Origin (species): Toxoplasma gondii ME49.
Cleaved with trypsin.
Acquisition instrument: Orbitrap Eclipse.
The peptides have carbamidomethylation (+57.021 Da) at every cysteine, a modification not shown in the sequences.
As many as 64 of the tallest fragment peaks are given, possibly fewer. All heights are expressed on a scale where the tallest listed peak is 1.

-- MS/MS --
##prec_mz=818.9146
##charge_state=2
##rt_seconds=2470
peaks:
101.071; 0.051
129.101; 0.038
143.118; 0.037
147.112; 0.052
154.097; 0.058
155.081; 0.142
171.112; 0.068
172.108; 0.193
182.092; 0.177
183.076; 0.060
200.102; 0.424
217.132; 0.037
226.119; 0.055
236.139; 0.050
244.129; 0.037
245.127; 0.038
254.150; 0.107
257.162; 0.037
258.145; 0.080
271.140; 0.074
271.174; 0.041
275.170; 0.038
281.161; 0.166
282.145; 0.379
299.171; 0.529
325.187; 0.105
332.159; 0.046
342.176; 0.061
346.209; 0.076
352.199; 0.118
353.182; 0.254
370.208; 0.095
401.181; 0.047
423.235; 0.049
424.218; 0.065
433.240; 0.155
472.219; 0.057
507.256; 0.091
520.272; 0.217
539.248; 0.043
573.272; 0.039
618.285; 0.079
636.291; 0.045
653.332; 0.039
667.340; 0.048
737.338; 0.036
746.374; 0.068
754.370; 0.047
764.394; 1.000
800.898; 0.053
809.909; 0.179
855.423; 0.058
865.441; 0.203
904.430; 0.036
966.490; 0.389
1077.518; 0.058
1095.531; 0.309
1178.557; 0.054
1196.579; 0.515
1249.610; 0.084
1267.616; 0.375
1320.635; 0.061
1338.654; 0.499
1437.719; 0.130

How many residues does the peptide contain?
Peptide length = 16 residues.

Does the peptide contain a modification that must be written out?
No reportable modification.

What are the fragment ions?
147.112 y1
275.170 y2
346.209 y3
433.240 y4
520.272 y5
667.340 y6
764.394 y7
865.441 y8
966.490 y9
1095.531 y10
1196.579 y11
1267.616 y12
1338.654 y13
1437.719 y14
200.102 b2
299.171 b3
370.208 b4
129.101 y1-H2O
257.162 y2-H2O
258.145 y2-NH3
1077.518 y10-H2O
1178.557 y11-H2O
1249.610 y12-H2O
1320.635 y13-H2O
182.092 b2-H2O
183.076 b2-NH3
281.161 b3-H2O
282.145 b3-NH3
352.199 b4-H2O
353.182 b4-NH3
423.235 b5-H2O
424.218 b5-NH3
754.370 b8-H2O
855.423 b9-H2O
101.071 a1
172.108 a2
271.174 a3
809.909 precursor-H2O++
143.118 internal AV-CO
171.112 internal AV
217.132 internal PF-CO
226.119 internal AAT-H2O
244.129 internal AAT
245.127 internal PF
332.159 internal PFS
618.285 internal PFSSAQ

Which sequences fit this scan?
QAVAATETTPFSSAQK, confident, 99%

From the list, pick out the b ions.
b2, b3 and b4.

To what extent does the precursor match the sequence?
Expected m/z 818.9125; deviation +2.6 ppm.